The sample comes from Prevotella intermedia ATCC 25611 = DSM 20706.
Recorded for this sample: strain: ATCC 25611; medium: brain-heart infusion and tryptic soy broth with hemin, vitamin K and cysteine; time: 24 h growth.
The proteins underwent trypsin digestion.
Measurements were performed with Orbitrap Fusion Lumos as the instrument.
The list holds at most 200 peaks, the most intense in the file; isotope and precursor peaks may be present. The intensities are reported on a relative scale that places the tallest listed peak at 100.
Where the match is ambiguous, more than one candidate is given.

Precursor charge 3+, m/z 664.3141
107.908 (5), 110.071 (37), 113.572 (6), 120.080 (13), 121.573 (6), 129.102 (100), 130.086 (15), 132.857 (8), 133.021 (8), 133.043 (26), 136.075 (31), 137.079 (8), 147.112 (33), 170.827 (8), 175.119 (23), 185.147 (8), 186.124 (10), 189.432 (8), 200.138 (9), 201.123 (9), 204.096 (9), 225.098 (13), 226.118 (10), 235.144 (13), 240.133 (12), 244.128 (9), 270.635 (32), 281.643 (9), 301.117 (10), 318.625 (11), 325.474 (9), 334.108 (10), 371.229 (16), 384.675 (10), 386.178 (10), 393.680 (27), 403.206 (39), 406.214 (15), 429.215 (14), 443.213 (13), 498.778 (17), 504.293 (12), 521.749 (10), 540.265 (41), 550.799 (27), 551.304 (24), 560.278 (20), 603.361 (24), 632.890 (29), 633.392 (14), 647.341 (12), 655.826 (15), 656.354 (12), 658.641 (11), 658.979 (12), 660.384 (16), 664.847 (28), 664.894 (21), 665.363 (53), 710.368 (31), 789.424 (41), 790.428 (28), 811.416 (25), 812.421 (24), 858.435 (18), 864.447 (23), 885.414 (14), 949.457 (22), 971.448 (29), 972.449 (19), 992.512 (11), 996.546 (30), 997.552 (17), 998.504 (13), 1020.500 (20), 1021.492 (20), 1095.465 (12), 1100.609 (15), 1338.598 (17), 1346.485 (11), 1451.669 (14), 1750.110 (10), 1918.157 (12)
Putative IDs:
  RLYAVGEC(+57.02)AC(+57.02)TGLHGGNR | 0.99
Modified residues: carbamidomethylation on C8 and carbamidomethylation on C10
Elemental formula: C81H131N29O26S2
Mass error: -2.8 ppm
Measured neutral mass: 1989.920 Da
Order taken from the database: R1-A4, G15-N17
Explained peaks: 110.071 -> imm. H; 133.043 -> imm. C(cam); 136.075 -> imm. Y; 137.079 -> imm. Y 13C; 175.119 -> y1; 270.635 -> y5^2+; 386.178 -> y4-NH3; 403.206 -> y4; 406.214 -> y8^2+; 504.293 -> b4; 521.749 -> y10^2+; 540.265 -> y5; 603.361 -> b5; 658.641 -> prec-NH3^3+; 658.979 -> prec-NH3^3+ 13C; 660.384 -> b6; 710.368 -> y7; 789.424 -> b7; 790.428 -> b7 13C; 811.416 -> y8; 812.421 -> y8 13C; 949.457 -> b8; 971.448 -> y9; 972.449 -> y9 13C; 1020.500 -> b9; 1338.598 -> b12; 1451.669 -> b13